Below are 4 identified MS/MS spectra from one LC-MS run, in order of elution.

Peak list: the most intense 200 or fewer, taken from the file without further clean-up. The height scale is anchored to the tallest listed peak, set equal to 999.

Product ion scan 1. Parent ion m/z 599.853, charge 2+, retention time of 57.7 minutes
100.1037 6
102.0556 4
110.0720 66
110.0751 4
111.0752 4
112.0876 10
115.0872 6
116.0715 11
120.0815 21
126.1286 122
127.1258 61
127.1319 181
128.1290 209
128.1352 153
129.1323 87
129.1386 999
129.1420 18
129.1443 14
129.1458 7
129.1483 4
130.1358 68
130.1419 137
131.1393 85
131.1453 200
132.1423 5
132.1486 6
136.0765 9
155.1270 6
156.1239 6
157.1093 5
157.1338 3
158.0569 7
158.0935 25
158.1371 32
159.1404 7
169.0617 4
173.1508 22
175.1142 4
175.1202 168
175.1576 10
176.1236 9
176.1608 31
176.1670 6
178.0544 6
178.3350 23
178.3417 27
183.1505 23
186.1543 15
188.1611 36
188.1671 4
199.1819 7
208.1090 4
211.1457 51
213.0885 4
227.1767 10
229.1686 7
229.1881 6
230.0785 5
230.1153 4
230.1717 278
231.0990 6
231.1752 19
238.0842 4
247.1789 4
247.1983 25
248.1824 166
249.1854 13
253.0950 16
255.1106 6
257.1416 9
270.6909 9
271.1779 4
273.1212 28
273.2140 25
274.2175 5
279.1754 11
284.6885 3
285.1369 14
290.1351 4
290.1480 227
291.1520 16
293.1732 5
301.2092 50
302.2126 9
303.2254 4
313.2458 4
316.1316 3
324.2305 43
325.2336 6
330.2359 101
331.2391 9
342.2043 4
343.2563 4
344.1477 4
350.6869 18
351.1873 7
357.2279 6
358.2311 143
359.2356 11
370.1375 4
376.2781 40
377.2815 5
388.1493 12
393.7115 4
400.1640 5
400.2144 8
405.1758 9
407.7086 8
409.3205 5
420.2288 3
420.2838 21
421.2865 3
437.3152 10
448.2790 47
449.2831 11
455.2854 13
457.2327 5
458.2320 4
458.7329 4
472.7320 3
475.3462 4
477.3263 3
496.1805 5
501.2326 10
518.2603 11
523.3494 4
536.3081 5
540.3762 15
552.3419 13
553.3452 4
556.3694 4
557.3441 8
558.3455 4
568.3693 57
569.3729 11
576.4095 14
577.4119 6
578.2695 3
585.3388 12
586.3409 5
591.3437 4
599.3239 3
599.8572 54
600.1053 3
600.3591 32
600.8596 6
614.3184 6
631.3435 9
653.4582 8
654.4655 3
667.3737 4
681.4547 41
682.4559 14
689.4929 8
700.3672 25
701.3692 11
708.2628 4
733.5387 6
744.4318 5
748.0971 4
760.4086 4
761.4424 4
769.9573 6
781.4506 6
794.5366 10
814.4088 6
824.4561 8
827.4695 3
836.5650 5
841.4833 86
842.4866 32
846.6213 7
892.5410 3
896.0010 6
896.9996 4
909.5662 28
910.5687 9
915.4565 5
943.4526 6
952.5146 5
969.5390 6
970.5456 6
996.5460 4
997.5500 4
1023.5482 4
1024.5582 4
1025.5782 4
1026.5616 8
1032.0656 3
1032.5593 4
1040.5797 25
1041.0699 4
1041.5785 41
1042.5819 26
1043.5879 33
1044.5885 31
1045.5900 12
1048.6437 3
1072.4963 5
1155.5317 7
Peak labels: 112.0876 imm R-17, 126.1286 reporter, 127.1258 reporter, 127.1319 reporter, 128.1290 reporter, 128.1352 reporter, 129.1323 reporter, 129.1386 reporter, 129.1420 reporter, 129.1443 reporter, 129.1458 reporter, 130.1358 reporter, 130.1419 reporter, 131.1393 reporter, 131.1453 reporter, 132.1423 reporter iso1, 132.1486 reporter iso1, 157.1093 y1-18, 158.0935 y1-17, 175.1202 y1, 176.1236 y1 iso1, 230.1717 cleaved tag, 231.1752 cleaved tag iso1, 273.1212 y2-17, 290.1480 y2, 291.1520 y2 iso1, 324.2305 internal PLL, 325.2336 internal PLL iso1, 330.2359 a1, 331.2391 a1 iso1, 342.2043 internal LLD, 344.1477 internal LDD, 358.2311 b1, 359.2356 b1 iso1, 388.1493 y3-17, 405.1758 y3, 437.3152 internal PLLL, 455.2854 b2, 457.2327 internal LLDD, 501.2326 y4-17, 518.2603 y4, 540.3762 a3, 552.3419 internal PLLLD, 553.3452 internal PLLLD iso1, 568.3693 b3, 569.3729 b3 iso1, 591.3437 precursor-17^2, 599.8572 precursor^2, 600.3591 precursor^2 iso1, 600.8596 precursor^2 iso2, 614.3184 y5-17, 631.3435 y5, 653.4582 a4, 654.4655 a4 iso1, 667.3737 internal PLLLDD, 681.4547 b4, 682.4559 b4 iso1, 744.4318 y6, 794.5366 b5, 824.4561 y7-17, 841.4833 y7, 842.4866 y7 iso1, 892.5410 b6-17, 909.5662 b6, 910.5687 b6 iso1
Best candidate: (+229.16)-QPLLLDDR
How sure: secure
Other contenders: none found
Modified residues: a TMT 6/10/11-plex tag on the N-terminus; Molecular formula: C50[13C]4H92N13[15N]O16

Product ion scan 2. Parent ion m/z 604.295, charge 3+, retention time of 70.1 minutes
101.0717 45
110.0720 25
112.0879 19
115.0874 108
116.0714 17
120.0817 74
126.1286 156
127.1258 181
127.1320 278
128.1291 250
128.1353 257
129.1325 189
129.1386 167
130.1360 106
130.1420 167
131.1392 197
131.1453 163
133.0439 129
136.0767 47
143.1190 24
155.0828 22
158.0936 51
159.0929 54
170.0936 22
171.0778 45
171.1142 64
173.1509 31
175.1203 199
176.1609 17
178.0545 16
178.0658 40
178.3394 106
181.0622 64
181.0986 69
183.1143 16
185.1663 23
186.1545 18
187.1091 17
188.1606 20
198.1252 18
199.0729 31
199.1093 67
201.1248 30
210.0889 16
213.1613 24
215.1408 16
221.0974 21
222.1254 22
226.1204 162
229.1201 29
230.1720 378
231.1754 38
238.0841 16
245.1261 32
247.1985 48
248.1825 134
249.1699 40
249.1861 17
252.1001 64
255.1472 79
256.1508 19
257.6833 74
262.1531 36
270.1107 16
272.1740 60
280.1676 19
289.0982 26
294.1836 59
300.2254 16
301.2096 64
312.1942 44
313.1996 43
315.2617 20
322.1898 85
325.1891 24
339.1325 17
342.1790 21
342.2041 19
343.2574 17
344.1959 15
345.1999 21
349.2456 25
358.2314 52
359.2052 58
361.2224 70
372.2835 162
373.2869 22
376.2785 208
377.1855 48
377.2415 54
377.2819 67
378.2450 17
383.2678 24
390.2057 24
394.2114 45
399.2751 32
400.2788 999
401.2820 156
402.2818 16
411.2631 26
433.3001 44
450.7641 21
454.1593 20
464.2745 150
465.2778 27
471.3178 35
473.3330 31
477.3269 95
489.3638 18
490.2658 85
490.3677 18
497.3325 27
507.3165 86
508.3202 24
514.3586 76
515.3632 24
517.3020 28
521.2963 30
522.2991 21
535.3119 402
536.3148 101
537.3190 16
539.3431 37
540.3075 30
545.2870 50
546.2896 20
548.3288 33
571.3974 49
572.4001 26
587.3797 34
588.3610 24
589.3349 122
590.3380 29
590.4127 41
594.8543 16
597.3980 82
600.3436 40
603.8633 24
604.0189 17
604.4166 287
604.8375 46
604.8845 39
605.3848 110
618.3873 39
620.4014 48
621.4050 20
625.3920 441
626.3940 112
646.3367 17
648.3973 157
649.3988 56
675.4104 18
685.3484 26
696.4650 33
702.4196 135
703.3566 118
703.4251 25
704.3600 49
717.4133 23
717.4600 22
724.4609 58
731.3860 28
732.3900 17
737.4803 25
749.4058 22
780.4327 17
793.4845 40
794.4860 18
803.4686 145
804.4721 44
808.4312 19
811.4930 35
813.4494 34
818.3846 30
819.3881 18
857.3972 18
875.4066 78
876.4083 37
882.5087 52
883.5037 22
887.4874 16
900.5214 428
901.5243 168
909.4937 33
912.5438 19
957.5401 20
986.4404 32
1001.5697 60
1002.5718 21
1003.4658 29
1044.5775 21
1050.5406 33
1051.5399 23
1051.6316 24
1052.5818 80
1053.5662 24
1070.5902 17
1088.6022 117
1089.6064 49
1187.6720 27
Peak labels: 101.0717 imm Q, 112.0879 imm R-17, 120.0817 imm F, 126.1286 reporter, 127.1258 reporter, 127.1320 reporter, 128.1291 reporter, 128.1353 reporter, 129.1325 reporter, 129.1386 reporter, 130.1360 reporter, 130.1420 reporter, 131.1392 reporter, 131.1453 reporter, 133.0439 imm C(cam), 158.0936 y1-17, 159.0929 imm W, 175.1203 y1, 230.1720 cleaved tag, 231.1754 cleaved tag iso1, 255.1472 y2-17, 256.1508 y2-17 iso1, 272.1740 y2, 342.1790 y3-17, 349.2456 a1, 359.2052 y3, 377.2415 b1, 378.2450 b1 iso1, 464.2745 b2, 465.2778 b2 iso1, 507.3165 a3, 508.3202 a3 iso1, 517.3020 b3-18, 535.3119 b3, 536.3148 b3 iso1, 537.3190 b3 iso2, 545.2870 y4, 546.2896 y4 iso1, 620.4014 a4, 621.4050 a4 iso1, 646.3367 y5, 648.3973 b4, 649.3988 b4 iso1, 685.3484 y6-18, 703.3566 y6, 704.3600 y6 iso1, 780.4327 a5, 808.4312 b5, 818.3846 y7, 819.3881 y7 iso1, 857.3972 y8-18, 875.4066 y8, 876.4083 y8 iso1, 986.4404 y9-17, 1003.4658 y9
Best candidate: (+229.16)-FSAIC(+57.02)QGDGTWSPR
How sure: secure
Other contenders: none found
Modified residues: a TMT 6/10/11-plex tag on the N-terminus and carbamidomethylation on C5; Molecular formula: C76[13C]4H120N21[15N]O24S; Protein: C4b-binding protein alpha chain (C4BPA, P04003)

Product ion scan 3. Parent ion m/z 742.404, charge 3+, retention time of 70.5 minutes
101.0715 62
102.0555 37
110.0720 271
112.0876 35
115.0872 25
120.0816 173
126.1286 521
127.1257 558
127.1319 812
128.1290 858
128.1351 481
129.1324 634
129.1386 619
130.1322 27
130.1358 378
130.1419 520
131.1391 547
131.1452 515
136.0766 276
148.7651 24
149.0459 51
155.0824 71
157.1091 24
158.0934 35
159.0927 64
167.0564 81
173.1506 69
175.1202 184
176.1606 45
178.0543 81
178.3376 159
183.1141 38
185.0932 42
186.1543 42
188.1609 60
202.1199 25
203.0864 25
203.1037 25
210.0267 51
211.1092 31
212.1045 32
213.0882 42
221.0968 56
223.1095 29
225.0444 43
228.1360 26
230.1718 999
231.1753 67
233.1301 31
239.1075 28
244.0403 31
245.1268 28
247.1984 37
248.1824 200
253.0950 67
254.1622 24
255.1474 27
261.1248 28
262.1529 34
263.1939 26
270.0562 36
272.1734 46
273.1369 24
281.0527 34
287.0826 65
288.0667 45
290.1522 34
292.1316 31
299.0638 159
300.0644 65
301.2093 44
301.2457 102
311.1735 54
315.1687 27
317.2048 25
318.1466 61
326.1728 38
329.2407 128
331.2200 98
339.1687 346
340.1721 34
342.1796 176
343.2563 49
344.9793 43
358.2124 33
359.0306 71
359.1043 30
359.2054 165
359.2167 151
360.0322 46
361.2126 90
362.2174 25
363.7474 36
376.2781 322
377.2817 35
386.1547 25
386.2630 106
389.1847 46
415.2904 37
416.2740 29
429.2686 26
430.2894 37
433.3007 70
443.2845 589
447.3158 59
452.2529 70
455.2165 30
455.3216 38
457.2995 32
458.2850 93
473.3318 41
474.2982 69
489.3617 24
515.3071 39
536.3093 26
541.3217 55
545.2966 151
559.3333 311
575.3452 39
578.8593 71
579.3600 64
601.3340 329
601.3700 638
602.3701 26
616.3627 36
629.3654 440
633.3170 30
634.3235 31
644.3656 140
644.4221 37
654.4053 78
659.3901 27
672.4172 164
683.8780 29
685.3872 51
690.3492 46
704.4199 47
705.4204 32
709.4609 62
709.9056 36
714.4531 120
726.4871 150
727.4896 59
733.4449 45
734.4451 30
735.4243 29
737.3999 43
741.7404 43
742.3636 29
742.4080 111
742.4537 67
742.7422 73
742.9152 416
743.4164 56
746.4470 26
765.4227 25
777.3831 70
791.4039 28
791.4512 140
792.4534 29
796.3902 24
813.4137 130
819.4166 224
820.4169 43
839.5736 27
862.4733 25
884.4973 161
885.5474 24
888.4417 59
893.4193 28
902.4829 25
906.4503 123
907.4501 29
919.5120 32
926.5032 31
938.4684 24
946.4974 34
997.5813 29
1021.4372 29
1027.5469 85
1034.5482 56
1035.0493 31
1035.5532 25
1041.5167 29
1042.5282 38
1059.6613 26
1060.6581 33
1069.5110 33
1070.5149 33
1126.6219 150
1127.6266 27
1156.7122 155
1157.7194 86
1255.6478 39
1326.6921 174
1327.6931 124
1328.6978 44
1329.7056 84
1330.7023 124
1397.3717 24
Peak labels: 102.0555 imm E, 112.0876 imm R-17, 126.1286 reporter, 127.1257 reporter, 127.1319 reporter, 128.1290 reporter, 128.1351 reporter, 129.1324 reporter, 129.1386 reporter, 130.1322 reporter, 130.1358 reporter, 130.1419 reporter, 131.1391 reporter, 131.1452 reporter, 136.0766 imm Y, 157.1091 y1-18, 158.0934 y1-17, 175.1202 y1, 230.1718 cleaved tag, 231.1753 cleaved tag iso1, 254.1622 y2-18, 255.1474 y2-17, 272.1734 y2, 361.2126 b1, 362.2174 b1 iso1, 363.7474 y4^2, 474.2982 b2, 575.3452 b3, 578.8593 y8^2, 579.3600 y8^2 iso1, 709.4609 y4-17, 726.4871 y4, 727.4896 y4 iso1, 742.4080 precursor^3, 742.7422 precursor^3 iso1, 819.4166 b5, 820.4169 b5 iso1, 839.5736 y5, 888.4417 b6-18, 906.4503 b6, 907.4501 b6 iso1, 1041.5167 a7, 1042.5282 a7 iso1, 1059.6613 y7, 1060.6581 y7 iso1, 1069.5110 b7, 1070.5149 b7 iso1, 1156.7122 y8, 1157.7194 y8 iso1
Best candidate: (+229.16)-MITEDSYPGYIPK(+229.16)PR
How sure: probable
Other contenders: none found
Modified residues: a TMT 6/10/11-plex tag on the N-terminus and a TMT 6/10/11-plex tag on K13; Molecular formula: C96[13C]8H163N21[15N]2O28S; Protein: Cell migration-inducing and hyaluronan-binding protein (CEMIP, Q8WUJ3)
Looks chimeric with: (+229.16)-EVTIPDLEPSR (2+), giving 262.1529 y2, 359.2054 y3, 458.2850 b2, 559.3333 b3, 601.3340 y5, 672.4172 b4, 813.4137 y7, 884.4973 b6, 926.5032 y8, 997.5813 b7, 1027.5469 y9, 1126.6219 b8

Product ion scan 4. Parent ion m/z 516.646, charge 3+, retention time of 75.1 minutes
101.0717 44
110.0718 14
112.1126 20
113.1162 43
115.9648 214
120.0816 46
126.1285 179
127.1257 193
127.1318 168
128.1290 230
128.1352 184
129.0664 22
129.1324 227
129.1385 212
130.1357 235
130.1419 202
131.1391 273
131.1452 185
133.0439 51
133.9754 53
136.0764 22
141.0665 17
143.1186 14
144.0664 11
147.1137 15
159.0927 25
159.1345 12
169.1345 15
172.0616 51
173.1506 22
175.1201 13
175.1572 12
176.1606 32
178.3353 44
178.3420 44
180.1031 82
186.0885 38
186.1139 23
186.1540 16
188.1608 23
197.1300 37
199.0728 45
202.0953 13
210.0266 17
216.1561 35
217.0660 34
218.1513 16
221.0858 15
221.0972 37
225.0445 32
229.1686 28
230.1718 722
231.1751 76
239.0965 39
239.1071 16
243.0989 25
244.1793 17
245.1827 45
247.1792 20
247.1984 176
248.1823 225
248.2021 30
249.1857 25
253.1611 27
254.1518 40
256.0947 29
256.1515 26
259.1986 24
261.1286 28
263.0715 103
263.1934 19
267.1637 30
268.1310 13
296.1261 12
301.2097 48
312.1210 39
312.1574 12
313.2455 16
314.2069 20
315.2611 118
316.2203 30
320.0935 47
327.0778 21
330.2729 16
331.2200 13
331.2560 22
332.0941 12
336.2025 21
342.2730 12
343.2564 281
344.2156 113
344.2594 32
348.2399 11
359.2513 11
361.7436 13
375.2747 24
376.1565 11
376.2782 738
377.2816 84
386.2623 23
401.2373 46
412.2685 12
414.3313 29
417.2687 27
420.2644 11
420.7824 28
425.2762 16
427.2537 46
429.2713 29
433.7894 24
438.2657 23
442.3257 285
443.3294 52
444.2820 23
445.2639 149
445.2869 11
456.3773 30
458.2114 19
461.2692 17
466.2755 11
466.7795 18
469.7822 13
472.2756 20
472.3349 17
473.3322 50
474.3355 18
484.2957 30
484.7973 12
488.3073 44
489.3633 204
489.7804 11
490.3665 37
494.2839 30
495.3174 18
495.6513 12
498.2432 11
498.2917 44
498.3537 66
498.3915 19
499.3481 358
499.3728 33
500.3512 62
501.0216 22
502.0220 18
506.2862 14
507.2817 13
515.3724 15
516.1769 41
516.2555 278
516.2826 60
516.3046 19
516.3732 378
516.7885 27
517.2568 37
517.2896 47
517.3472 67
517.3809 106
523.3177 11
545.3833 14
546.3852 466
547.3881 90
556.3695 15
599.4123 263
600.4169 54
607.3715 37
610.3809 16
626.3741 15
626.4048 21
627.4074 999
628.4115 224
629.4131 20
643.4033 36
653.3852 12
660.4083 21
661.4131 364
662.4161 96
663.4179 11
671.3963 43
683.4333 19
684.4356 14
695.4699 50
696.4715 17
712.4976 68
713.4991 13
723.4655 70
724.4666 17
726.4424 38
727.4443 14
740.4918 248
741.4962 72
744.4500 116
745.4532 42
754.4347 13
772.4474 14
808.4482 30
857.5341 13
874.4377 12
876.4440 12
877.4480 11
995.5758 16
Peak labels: 101.0717 imm Q, 126.1285 reporter, 127.1257 reporter, 127.1318 reporter, 128.1290 reporter, 128.1352 reporter, 129.1324 reporter, 129.1385 reporter, 130.1357 reporter, 130.1419 reporter, 131.1391 reporter, 131.1452 reporter, 186.0885 internal GQ, 230.1718 cleaved tag, 231.1751 cleaved tag iso1, 245.1827 y2^2, 261.1286 internal LM(+15.99), 263.0715 internal M(+15.99)D, 315.2611 a1, 320.0935 internal M(+15.99)DG, 343.2564 b1, 344.2594 b1 iso1, 359.2513 y1-17, 376.1565 internal LM(+15.99)D, 376.2782 y1, 377.2816 y1 iso1, 414.3313 a2, 429.2713 y6-64^2, 442.3257 b2, 443.3294 b2 iso1, 461.2692 y6^2, 472.3349 y2-17, 489.3633 y2, 490.3665 y2 iso1, 495.3174 precursor-64^3, 495.6513 precursor-64^3 iso1, 499.3481 b3, 500.3512 b3 iso1, 546.3852 y3, 547.3881 y3 iso1, 599.4123 a4, 600.4169 a4 iso1, 610.3809 b4-17, 627.4074 b4, 628.4115 b4 iso1, 629.4131 b4 iso2, 643.4033 y4-18, 661.4131 y4, 662.4161 y4 iso1, 663.4179 y4 iso2, 712.4976 a5, 713.4991 a5 iso1, 723.4655 b5-17, 724.4666 b5-17 iso1, 740.4918 b5, 741.4962 b5 iso1, 744.4500 y5-64, 745.4532 y5-64 iso1, 808.4482 y5, 857.5341 y6-64, 995.5758 b8-64
Best candidate: (+229.16)-IVGQLM(+15.99)DGLK(+229.16)
How sure: secure
Other contenders: none found
Modified residues: a TMT 6/10/11-plex tag on the N-terminus, oxidation on M6 and a TMT 6/10/11-plex tag on K10; Molecular formula: C63[13C]8H124N14[15N]2O19S; Protein: Autotaxin (ENPP2, Q13822)

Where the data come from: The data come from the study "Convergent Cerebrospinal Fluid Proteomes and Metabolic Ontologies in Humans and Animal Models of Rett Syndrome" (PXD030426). The study's record names Homo sapiens and Rattus norvegicus. Digest: trypsin. Fragmentation by HCD; spectra measured on Orbitrap Fusion Lumos.